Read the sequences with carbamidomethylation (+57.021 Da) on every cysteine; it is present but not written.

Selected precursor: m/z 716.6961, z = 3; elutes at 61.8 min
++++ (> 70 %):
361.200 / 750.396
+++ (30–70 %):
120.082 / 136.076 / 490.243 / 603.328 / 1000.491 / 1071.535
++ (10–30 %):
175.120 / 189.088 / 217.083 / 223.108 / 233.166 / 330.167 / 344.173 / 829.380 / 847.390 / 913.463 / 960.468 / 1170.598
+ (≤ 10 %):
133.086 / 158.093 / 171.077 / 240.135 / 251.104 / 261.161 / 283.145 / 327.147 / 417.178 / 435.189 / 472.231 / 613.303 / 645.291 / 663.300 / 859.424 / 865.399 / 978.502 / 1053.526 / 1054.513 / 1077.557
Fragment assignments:
| m/z | ion |
|---|---|
| 175.120 | y1 +R |
| 361.200 | y2 +W |
| 490.243 | y3 +E |
| 603.328 | y4 +L |
| 750.396 | y5 +F |
| 913.463 | y6 +Y |
| 1000.491 | y7 +S |
| 1071.535 | y8 +A |
| 1170.598 | y9 +V |
| 217.083 | b2 +TD |
| 330.167 | b3 +I |
| 663.300 | b6 +FGE |
| 865.399 | b8 +TT |
| 1077.557 | b10 +LV |
| 158.093 | y1-NH3 |
| 344.173 | y2-NH3 |
| 472.231 | y3-H2O |
| 1053.526 | y8-H2O |
| 1054.513 | y8-NH3 |
| 645.291 | b6-H2O |
| 847.390 | b8-H2O |
| 960.468 | b9-H2O |
| 189.088 | a2 |
| 223.108 | int SY-CO |
| 233.166 | int IF-CO |
| 251.104 | int SY |
| 261.161 | int IF |
| 435.189 | int FGET |
| 120.082 | imm F |
| 136.076 | imm Y |
Leading candidate: TDIFGETTLVASYFLEWR (99%)
Monoisotopic mass: 2147.0575 Da
Mass error: +4.2 ppm
From protein: Centrosomal protein of 76 kDa (CEP76, Q8TAP6)
Order not shown by the fragments: T1-D2, F4-E6

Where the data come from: Taxonomy: Homo sapiens. Enzyme: trypsin. Peptides were fragmented with HCD.